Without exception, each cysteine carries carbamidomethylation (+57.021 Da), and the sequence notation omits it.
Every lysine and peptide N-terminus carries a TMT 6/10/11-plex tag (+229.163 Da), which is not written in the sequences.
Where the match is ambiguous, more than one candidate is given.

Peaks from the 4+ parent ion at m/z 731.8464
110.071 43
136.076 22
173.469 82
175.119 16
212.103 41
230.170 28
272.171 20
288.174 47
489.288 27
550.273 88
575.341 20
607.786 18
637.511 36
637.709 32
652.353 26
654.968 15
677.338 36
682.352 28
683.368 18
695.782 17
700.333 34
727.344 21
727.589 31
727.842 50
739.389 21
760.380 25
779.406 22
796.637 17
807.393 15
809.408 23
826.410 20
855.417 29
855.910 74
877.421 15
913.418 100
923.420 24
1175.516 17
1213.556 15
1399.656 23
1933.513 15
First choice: NSTNNPQRPDQNDDHGSQDFRPR [good]
Chemical formula: C115[13C]4H183N42[15N]O44
Monoisotopic mass: 2923.3509 Da
Matched intensity: 55%
Source protein: Mitochondrial respiratory chain complexes assembly protein rca1-like protein (CTHT_0029080, G0S820)
Position in protein: 47-69
Organism: Chaetomium thermophilum
Precursor neutral mass: 2923.356 Da
Termini: one end was not made by the enzyme
Annotated peaks: 110.071 [imm. H], 175.119 [y(1)], 212.103 [NP internal], 230.170 [cleaved tag], 272.171 [y(2)], 288.174 [y(4)(2+)], 550.273 [y(9)(2+)], 575.341 [y(4)], 607.786 [y(10)(2+)], 654.968 [b(15)(3+)], 677.338 [b(10)(2+)], 727.344 [precursor-18(4+)], 727.589 [precursor-17(4+)], 727.842 [precursor-17(4+)+i], 760.380 [b(5)], 855.910 [b(13)(2+)], 913.418 [b(14)(2+)], 1175.516 [b(19)(2+)]

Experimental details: Source organism: Thermochaetoides thermophila. Conditions of this sample: strain: CGMCC 3.17990; material: mycelium; medium: CCM medium; time: 3 days growth; temperature: 30, 50 and 55 °C mixed in one TMT set; fraction: 3. The proteins were cleaved with trypsin. Tandem mass spectra were obtained on Q Exactive Plus by means of HCD fragmentation.